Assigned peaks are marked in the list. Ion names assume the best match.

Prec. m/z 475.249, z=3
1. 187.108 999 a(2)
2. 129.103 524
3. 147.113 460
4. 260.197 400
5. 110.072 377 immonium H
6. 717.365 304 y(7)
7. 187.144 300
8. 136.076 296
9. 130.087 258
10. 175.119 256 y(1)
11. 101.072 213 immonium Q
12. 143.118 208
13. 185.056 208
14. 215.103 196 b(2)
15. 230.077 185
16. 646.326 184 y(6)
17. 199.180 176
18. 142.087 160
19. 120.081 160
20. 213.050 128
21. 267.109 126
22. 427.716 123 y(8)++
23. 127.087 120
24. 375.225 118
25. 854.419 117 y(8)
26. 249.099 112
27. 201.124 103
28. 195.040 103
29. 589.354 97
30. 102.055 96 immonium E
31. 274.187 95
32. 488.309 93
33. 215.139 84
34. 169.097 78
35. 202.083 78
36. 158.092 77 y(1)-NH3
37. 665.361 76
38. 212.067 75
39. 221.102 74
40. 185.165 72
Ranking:
1. DVLIEHAAQQSGR [90%]
Modified residues: none
Monoisotopic mass: 1422.7215 Da
Intensity explained: 37%
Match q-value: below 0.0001
From protein: ATP phosphoribosyltransferase (hisG, Q7WDY5)
Species: Bordetella bronchiseptica
Observed mass: 1422.725 Da

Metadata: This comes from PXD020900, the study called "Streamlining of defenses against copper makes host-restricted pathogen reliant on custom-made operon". organism=Bordetella bronchiseptica. French press lysis; ultracentrifugation into soluble and insoluble fractions; short SDS-PAGE stacking, one gel slice per sample, in-gel trypsin digestion; nanoLC C18 500 mm, 170 min gradient; Q Exactive HCD top-15 DDA. Sample conditions: material: cells; medium: Stainer-Scholte medium. Protease: trypsin. Spectrometer: Q Exactive.